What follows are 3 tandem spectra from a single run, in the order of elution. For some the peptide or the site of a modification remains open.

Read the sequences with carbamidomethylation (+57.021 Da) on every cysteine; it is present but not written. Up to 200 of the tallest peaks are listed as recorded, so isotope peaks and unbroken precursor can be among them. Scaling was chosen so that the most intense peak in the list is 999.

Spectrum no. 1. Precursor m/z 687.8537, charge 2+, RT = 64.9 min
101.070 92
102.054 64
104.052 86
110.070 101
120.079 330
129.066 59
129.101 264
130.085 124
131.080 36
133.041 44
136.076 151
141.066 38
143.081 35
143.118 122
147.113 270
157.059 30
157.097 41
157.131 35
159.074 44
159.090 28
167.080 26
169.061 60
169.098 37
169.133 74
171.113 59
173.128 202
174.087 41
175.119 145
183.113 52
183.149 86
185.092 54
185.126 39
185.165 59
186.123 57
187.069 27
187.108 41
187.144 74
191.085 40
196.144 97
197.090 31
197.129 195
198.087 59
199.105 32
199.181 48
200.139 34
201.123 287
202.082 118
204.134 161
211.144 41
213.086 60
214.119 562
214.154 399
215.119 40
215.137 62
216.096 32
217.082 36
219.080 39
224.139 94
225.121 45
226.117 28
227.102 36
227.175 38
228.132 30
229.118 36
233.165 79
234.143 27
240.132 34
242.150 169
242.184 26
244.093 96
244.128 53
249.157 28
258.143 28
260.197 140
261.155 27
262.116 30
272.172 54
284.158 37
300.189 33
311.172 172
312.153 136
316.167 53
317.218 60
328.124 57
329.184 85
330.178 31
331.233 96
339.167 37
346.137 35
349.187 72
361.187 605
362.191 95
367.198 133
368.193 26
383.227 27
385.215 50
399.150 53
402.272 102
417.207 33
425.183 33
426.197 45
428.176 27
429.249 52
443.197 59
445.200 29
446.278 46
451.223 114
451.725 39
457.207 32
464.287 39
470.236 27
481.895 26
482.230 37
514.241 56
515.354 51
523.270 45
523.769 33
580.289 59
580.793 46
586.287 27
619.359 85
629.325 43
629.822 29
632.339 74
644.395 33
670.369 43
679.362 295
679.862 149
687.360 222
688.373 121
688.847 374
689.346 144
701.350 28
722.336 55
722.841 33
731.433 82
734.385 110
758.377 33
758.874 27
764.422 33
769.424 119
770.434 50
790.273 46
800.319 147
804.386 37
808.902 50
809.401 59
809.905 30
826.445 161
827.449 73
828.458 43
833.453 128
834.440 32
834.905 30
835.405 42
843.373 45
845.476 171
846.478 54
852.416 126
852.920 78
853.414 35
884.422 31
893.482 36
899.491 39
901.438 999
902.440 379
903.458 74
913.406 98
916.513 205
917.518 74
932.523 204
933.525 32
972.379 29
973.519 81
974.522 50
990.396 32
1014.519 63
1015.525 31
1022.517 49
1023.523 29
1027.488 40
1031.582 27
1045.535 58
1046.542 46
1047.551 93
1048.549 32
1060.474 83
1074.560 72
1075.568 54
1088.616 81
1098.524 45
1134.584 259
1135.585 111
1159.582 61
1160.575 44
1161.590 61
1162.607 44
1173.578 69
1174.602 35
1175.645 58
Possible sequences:
- VNFIPGDQELSR - moderate
Peak assignments: immonium Q = 101.07; immonium E = 102.05; immonium F = 120.08; y1 = 175.12; a2 = 186.12; b2-NH3 = 197.09; b2 = 214.12; b3 = 361.19; b3 iso1 = 362.19; y8^2 = 451.22; y8^2 iso1 = 451.73; y5 = 632.34; y7 = 804.39; y8 = 901.44; y8 iso1 = 902.44; y9 = 1014.52; y9 iso1 = 1015.53; y10 = 1161.59

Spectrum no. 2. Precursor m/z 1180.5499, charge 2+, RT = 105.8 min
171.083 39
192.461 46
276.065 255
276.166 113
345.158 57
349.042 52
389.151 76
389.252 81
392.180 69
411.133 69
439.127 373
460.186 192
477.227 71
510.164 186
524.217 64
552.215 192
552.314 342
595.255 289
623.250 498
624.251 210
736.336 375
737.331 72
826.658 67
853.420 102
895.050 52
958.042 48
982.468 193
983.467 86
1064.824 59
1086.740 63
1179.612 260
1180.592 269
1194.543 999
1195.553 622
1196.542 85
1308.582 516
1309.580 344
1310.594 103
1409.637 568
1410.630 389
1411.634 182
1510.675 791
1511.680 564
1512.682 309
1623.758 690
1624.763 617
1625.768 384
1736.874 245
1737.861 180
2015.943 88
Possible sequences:
- AICDYILTTNPDEWDYITR picked at isotope +1 - very strong
Modifications: only the fixed ones | Formula: C105H155N25O35S | Organism: Giardia intestinalis | Order taken from the database: A1-C3, P11-D12, W14-D15, T18-R19
Peak assignments: internal CD = 276.07; y2 = 276.17; b3 = 345.16; internal ICD = 389.15; y3 = 389.25; internal DYI = 392.18; internal CDY = 439.13; b4 = 460.19; internal ICDY = 552.22; y4 = 552.31; a5 = 595.26; b5 = 623.25; b5 iso1 = 624.25; b6 = 736.34; y6 = 853.42; y7 = 982.47; y7 iso1 = 983.47; y9 = 1194.54; y9 iso1 = 1195.55; y10 = 1308.58; y10 iso1 = 1309.58; y10 iso2 = 1310.59; y11 = 1409.64; y11 iso1 = 1410.63; y11 iso2 = 1411.63; y12 = 1510.68; y12 iso1 = 1511.68; y12 iso2 = 1512.68; y13 = 1623.76; y13 iso1 = 1624.76; y13 iso2 = 1625.77; y14 = 1736.87

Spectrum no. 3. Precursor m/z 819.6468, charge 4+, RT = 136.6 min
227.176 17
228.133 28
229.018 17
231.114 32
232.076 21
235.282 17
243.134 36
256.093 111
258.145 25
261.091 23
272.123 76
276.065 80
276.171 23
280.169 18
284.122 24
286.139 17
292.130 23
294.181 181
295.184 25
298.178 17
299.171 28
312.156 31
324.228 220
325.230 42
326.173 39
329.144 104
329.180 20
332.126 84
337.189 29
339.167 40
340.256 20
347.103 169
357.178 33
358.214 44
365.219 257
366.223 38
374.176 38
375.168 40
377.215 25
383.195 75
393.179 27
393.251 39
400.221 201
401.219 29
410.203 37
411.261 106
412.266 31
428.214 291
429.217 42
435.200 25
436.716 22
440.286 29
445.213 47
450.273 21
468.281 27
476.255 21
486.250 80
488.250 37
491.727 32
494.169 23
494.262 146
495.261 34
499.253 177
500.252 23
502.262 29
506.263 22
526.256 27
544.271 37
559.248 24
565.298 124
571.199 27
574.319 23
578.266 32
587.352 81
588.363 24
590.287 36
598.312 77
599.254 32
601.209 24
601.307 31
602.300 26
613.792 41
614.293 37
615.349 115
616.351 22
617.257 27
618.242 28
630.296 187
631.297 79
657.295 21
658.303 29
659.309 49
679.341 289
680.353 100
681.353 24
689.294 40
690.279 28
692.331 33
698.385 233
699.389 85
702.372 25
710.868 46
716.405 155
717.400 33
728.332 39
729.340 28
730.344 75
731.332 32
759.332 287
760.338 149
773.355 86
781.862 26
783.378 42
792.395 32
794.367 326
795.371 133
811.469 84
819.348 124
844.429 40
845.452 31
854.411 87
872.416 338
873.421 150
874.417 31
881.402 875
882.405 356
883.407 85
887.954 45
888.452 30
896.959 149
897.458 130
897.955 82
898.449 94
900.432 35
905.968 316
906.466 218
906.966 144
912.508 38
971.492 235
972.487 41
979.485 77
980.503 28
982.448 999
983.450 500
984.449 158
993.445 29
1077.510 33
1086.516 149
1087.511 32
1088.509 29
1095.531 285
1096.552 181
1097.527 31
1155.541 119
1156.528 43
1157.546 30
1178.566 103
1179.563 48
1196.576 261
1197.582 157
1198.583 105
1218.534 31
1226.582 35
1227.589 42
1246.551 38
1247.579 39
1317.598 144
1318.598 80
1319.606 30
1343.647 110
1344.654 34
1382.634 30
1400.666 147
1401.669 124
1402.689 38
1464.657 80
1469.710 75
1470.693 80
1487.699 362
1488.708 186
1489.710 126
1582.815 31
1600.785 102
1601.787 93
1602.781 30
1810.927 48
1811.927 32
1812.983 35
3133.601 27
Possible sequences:
- AAEGVAMELVDCAFPLLSGFTLTSDNAEAFK picked at isotope +1 - very strong
Modifications: only the fixed ones | Formula: C145H224N34O48S2 | Organism: Giardia intestinalis | Order taken from the database: A1-E3, P15-L16, F30-K31
Peak assignments: internal LL = 227.18; internal GVA = 228.13; internal CA = 232.08; internal EL = 243.13; internal LSG = 258.15; internal ME = 261.09; b3 = 272.12; internal DC = 276.07; y2-H2O = 276.17; internal EGV = 286.14; internal SGF = 292.13; y2 = 294.18; y2 iso1 = 295.18; internal PLL = 324.23; internal PLL iso1 = 325.23; b4 = 329.14; internal AME = 332.13; internal DCA = 347.10; internal AEGV = 357.18; internal FPL = 358.21; y3 = 365.22; y3 iso1 = 366.22; internal MEL = 374.18; internal SGFT = 393.18; a5 = 400.22; b5-H2O = 410.20; internal PLLS = 411.26; internal PLLS iso1 = 412.27; b5 = 428.21; b5 iso1 = 429.22; internal AMEL = 445.21; internal PLLSG = 468.28; y4-H2O = 476.26; y9^2 = 491.73; internal DCAF = 494.17; y4 = 494.26; y4 iso1 = 495.26; b6 = 499.25; b6 iso1 = 500.25; y5 = 565.30; y11-NH3^2 = 590.29; a7 = 602.30; internal PLLSGF = 615.35; internal PLLSGF iso1 = 616.35; b7 = 630.30; b7 iso1 = 631.30; y6 = 679.34; y13-NH3^2 = 692.33; b8 = 759.33; b8 iso1 = 760.34; y15-NH3^2 = 792.40; y7 = 794.37; y7 iso1 = 795.37; a9 = 844.43; b9-H2O = 854.41; b9 = 872.42; b9 iso1 = 873.42; b9 iso2 = 874.42; y8 = 881.40; y8 iso1 = 882.41; y8 iso2 = 883.41; y17-H2O^2 = 896.96; y17-H2O^2 iso1 = 897.46; y17-H2O^2 iso2 = 897.96; y17-H2O^2 iso3 = 898.45; y17^2 = 905.97; y17^2 iso1 = 906.47; y17^2 iso2 = 906.97; b10 = 971.49; b10 iso1 = 972.49; y18^2 = 979.49; y9 = 982.45; y9 iso1 = 983.45; y9 iso2 = 984.45; y10-H2O = 1077.51; b11 = 1086.52; b11 iso1 = 1087.51; b11 iso2 = 1088.51; y10 = 1095.53; y11-H2O = 1178.57; y11-H2O iso1 = 1179.56; y11 = 1196.58; y11 iso1 = 1197.58; y11 iso2 = 1198.58; b12 = 1246.55; b13 = 1317.60; b13 iso1 = 1318.60; b13 iso2 = 1319.61; y12 = 1343.65; y12 iso1 = 1344.65; y13 = 1400.67; y13 iso1 = 1401.67; b14 = 1464.66; y14-H2O = 1469.71; y14-NH3 = 1470.69; y14 = 1487.70; y14 iso1 = 1488.71; y14 iso2 = 1489.71; y15 = 1600.79; y15 iso1 = 1601.79; y15 iso2 = 1602.78; y17 = 1810.93; y17 iso1 = 1811.93

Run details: The sample was taken from Giardia lamblia ATCC 50803. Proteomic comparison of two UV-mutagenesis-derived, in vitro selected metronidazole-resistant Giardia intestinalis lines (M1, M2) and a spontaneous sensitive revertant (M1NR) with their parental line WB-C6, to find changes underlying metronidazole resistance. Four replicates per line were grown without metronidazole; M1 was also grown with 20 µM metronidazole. Sample conditions: material: trophozoite cells; medium: TYI-S-33; strain: WB-C6; genotype: parental, metronidazole sensitive. Enzyme used for proteolysis: trypsin. How were the spectra acquired? On Q Exactive Plus, using HCD.